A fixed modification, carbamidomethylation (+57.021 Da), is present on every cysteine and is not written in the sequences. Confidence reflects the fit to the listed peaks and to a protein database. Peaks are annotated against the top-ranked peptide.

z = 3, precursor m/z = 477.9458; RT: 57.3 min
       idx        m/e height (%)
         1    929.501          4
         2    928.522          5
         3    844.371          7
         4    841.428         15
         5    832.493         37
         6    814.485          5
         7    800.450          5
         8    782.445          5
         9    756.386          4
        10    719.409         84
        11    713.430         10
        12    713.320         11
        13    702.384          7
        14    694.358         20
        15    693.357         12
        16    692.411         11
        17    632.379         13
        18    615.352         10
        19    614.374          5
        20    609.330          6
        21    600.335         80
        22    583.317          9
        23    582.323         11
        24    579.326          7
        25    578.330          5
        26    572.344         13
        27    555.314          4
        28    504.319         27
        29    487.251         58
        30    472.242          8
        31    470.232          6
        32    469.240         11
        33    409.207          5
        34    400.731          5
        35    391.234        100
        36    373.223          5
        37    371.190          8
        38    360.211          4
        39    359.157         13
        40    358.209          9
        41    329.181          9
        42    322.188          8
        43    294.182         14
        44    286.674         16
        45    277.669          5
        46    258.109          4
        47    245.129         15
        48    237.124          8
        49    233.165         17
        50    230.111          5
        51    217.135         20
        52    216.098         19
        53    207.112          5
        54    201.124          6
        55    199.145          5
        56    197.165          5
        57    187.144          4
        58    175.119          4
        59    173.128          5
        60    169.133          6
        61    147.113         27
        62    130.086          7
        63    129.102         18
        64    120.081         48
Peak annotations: 147.113: y1 +K; 294.182: y2 +F; 391.234: y3 +P; 504.319: y4 +L; 632.379: y5 +Q; 719.409: y6 +S; 360.211: y6++; 832.493: y7 +L; 358.209: b3 +KTQ; 487.251: b4 +E; 600.335: b5 +I; 800.450: b7 +LS; 400.731: b7++; 928.522: b8 +Q; 129.102: y1-H2O; 130.086: y1-NH3; 373.223: y3-H2O; 615.352: y5-NH3; 702.384: y6-NH3; 814.485: y7-H2O; 469.240: b4-H2O; 582.323: b5-H2O; 583.317: b5-NH3; 782.445: b7-H2O; 572.344: a5; 173.128: internal-LS-CO; 201.124: internal-LS; 216.098: internal-SQ; 217.135: internal-PF-CO; 245.129: internal-PF; 258.109: internal-QE; 329.181: internal-LSQ; 359.157: internal-TQE; 371.190: internal-QEI; 472.242: internal-TQEI; 120.081: immonium F
Match: KTQEILSQLPFK
How sure: secure
Elemental formula: C66H110N16O19
Calculated mass: 1430.8133 Da
Precursor error: +1.6 ppm
Explained intensity: 77%
Protein match: Glutaredoxin-1 (Glrx, Q9QUH0)
Species: Mus musculus
Observed mass: 1430.816 Da
Order taken from the database: K1-Q3

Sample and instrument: Sample: Mus musculus. Sample details: material: primary myoblasts; genotype: floxed control (Tnf flox); time: 2 days differentiation; extract: cytoplasmic protein fraction. Enzymatic digestion was performed using trypsin. MS instrument: Orbitrap Exploris 480 | fragmentation: HCD.